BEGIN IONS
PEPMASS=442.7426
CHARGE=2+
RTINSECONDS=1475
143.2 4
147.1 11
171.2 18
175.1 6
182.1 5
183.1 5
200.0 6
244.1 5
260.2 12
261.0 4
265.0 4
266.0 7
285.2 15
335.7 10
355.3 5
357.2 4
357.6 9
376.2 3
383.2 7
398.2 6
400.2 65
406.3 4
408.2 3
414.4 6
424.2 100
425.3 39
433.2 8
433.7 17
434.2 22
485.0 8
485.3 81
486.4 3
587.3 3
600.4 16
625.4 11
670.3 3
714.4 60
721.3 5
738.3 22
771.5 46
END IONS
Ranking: {"LGNDPQLK": "confident"}
Molecular formula: C38H65N11O13
Calculated monoisotopic mass: 883.4763 Da
Cleavages seen: 6 of 7
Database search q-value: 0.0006
Species: Prymnesium parvum
Precursor neutral mass: 883.471 Da
Stretches of unproven order: P5-Q6
Peaks accounted for:
mz,ion
143.2,a2+
147.1,y1+
171.2,b2+
260.2,y2+
285.2,b3+
357.6,y6++
383.2,b4-NH3+
400.2,b4+
433.7,prec-H2O++
485.3,y4+
486.4,y4+ iso1
600.4,y5+
625.4,b6+
714.4,y6+
721.3,b7-NH3+
738.3,b7+
771.5,y7+

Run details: Sample source (organism): Prymnesium parvum. Sample details: strain: 12B1; material: lyophilized cell pellet; extract: tryptic peptides (urea/SDS lysate). Protease: trypsin. Mass spectrometer Orbitrap Fusion, fragmentation CID. Fragments were measured at unit resolution, so match them within 0.5 m/z.